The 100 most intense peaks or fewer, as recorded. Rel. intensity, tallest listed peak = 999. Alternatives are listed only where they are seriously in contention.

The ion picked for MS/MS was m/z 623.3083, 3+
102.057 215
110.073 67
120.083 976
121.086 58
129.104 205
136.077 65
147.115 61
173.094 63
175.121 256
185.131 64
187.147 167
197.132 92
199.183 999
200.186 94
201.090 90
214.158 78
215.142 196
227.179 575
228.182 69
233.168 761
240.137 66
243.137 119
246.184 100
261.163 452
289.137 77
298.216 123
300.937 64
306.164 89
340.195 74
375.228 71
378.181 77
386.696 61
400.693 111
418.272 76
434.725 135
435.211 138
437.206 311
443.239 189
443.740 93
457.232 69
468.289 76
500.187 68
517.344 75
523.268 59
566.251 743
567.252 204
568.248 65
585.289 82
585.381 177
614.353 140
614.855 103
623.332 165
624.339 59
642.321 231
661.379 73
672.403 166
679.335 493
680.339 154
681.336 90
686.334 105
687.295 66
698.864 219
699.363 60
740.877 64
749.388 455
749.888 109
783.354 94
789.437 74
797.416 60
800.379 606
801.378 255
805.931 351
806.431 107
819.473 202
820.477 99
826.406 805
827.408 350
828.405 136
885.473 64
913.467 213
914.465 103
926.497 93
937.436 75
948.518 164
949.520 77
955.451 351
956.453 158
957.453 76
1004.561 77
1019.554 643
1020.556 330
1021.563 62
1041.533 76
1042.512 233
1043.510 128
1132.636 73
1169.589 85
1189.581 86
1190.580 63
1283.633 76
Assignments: y_1 (175.121), y_2 (306.164), y_3 (437.206), y_4 (566.251), y_5 (679.335), y_6 (826.406), y_7 (955.451), b_2 (215.142), b_5 (523.268), b_6 (686.334), b_7 (800.379), b_7 2+ (400.693), b_8 (913.467), b_8 2+ (457.232), b_9 (1042.512), b_10 (1189.581), y_2-NH3 (289.137), y_7-H2O (937.436), b_2-H2O (197.132), b_7-NH3 (783.354), a_2 (187.147), a_8 (885.473), immonium E (102.057), immonium H (110.073), immonium F (120.083), immonium Y (136.077), immonium F M+1 (121.086), y_4 M+1 (567.252), y_5 M+1 (680.339), b_7 M+1 (801.378), y_6 M+1 (827.408), y_6 M+2 (828.405), b_8 M+1 (914.465), y_7 M+1 (956.453), y_7 M+2 (957.453), b_9 M+1 (1043.510), b_10 M+1 (1190.580)
Sequence: LTNHGYNIEFIEMMR (99%)
Formula: C82H126N22O24S2
Error: +14.7 ppm
Intensity explained: 45%
Source protein: DNA-directed RNA polymerase subunit epsilon (rnpZA, A0A1D2KQ32)
Organism: Brochothrix thermosphacta

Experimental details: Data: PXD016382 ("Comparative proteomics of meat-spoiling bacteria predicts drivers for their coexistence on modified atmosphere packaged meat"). Cleavage enzyme: trypsin. MS2 spectra: HCD, acquired on Q Exactive HF-X.